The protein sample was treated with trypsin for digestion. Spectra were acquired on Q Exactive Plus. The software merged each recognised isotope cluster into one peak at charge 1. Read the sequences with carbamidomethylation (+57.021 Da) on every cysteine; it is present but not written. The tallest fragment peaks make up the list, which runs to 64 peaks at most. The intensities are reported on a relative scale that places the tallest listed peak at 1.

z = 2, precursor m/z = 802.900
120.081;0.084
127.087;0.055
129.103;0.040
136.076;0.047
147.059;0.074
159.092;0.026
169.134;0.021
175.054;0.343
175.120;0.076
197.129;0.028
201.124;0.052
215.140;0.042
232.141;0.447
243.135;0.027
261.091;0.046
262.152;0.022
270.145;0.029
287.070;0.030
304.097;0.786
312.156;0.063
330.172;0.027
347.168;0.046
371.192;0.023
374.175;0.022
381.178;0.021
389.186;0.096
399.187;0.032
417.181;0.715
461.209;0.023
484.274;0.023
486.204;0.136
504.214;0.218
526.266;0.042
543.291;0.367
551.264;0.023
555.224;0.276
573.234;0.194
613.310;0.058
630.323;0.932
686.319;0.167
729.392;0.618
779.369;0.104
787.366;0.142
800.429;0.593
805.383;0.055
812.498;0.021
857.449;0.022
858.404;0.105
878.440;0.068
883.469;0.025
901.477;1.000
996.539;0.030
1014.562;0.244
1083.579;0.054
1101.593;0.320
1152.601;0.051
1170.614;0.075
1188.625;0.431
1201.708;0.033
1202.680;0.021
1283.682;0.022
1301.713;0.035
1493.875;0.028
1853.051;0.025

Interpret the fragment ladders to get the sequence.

The precursor is at m/z 802.900, its charge is 2+, and its neutral mass is 1603.785 Da.

y ions, from the C-terminus, starting at water plus a proton (19.018):
y1 175.120: +156.102 = R
y2 232.141: +57.021 = G
y3 347.168: +115.027 = D
y5 543.291: +196.123 = perhaps P + V (order unknown)
y6 630.323: +87.032 = S
y7 729.392: +99.069 = V
y8 800.429: +71.037 = A
y9 901.477: +101.048 = T
y10 1014.562: +113.085 = L/I
y11 1101.593: +87.031 = S
y12 1188.625: +87.032 = S
y13 1301.713: +113.088 = L/I
Gap between the last y ion and the whole peptide (MH+): 303.08 = a stretch of undetermined residues

b series, N-terminal end first, starting from the mass of a proton (1.007):
b(n) 175.054: +174.047 = maybe S + S
b(n) 304.097: +129.043 = E
b(n) 417.181: +113.084 = L/I
b(n) 504.214: +87.033 = S
b(n) 805.383: +301.169 = a stretch of undetermined residues

So far the sequence reads <174.047>ELSSLTAVS<196.123>DGR, with masses in place of the unread parts. I and L are not distinguished.

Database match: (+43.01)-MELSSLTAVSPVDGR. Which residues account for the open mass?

- (+43.01)-M: calculated 174.046, observed 174.047
- PV: calculated 196.121, observed 196.123
The whole peptide comes to 1603.788 Da, against 1603.785 measured.

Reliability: 90%
Fragment assignments: 901.477 = y9 | 630.323 = y6 | 304.097 = b2 | 417.181 = b3 | 729.392 = y7 | 800.429 = y8 | 232.141 = y2 | 1188.625 = y12 | 543.291 = y5 | 175.054 = b1 | 1101.593 = y11 | 1014.562 = y10 | 504.214 = b4 | 573.234 = b5-18 | 686.319 = b6-18 | 787.366 = b7-18 | 486.204 = b4-18 | 858.404 = b8-18 | 389.186 = a3 | 175.120 = y1 | 1170.614 = y12-18 | 147.059 = a1 | 312.156 = internal PVD | 805.383 = b7 | 1083.579 = y11-18 | 201.124 = internal LS | 347.168 = y3 | 526.266 = y5-17 | 215.140 = internal LT | 1301.713 = y13 | 399.187 = internal SPVD | 197.129 = internal PV | 243.135 = internal EL | 883.469 = y9-18 | 169.134 = internal PV-28